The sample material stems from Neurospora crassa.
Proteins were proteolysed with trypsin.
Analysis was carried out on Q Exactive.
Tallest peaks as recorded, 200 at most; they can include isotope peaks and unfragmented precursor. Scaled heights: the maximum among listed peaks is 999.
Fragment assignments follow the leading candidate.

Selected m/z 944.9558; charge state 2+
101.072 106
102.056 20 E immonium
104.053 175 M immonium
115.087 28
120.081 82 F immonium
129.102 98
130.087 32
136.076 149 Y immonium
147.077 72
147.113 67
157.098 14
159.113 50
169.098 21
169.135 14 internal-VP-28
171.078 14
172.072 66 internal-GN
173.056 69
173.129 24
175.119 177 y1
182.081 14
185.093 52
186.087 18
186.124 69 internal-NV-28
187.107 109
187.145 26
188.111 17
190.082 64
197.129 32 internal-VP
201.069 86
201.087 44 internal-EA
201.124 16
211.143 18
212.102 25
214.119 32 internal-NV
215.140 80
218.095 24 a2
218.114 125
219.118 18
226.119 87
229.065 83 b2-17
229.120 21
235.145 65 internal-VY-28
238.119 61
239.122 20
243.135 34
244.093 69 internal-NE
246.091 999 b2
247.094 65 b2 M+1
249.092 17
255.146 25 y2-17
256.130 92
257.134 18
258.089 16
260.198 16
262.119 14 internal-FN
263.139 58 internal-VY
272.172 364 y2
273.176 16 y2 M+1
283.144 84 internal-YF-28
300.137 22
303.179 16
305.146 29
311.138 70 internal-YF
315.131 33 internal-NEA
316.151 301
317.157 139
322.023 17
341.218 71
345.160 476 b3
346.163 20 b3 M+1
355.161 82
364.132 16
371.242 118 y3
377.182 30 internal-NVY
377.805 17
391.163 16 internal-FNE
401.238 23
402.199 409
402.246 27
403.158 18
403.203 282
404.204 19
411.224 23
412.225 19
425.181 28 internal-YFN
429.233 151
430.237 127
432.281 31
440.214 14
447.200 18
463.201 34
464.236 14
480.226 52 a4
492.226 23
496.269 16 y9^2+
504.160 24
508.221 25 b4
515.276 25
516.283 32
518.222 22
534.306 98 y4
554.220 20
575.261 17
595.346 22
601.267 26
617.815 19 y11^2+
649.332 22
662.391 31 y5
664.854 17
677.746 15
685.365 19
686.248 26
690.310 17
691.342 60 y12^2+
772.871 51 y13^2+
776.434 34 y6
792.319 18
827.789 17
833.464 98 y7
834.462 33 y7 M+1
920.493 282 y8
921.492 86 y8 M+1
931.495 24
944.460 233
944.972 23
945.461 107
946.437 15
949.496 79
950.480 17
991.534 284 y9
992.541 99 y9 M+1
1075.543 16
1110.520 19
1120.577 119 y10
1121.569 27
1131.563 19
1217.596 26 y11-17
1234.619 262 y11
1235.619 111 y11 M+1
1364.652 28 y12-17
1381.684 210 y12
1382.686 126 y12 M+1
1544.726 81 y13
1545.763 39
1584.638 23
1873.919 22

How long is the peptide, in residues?
Its length is 16 residues.

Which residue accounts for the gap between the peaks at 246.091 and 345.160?
Spacing 99.069 -> valine (V), residue mass 99.068.

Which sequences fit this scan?
MNVYFNEASGNKYVPR
ID confidence: 99%
Not ruled out: none in contention

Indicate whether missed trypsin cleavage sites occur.
1, on the C-terminal side of K12.

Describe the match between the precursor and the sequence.
With a calculated m/z of 944.9542, the error comes to +1.7 ppm.

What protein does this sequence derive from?
Tubulin beta chain (tub-2, P05220), residues 47 to 62.

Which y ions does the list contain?
y1, y2, y3, y4, y5, y6, y7, y8, y9, y10, y11, y12 and y13.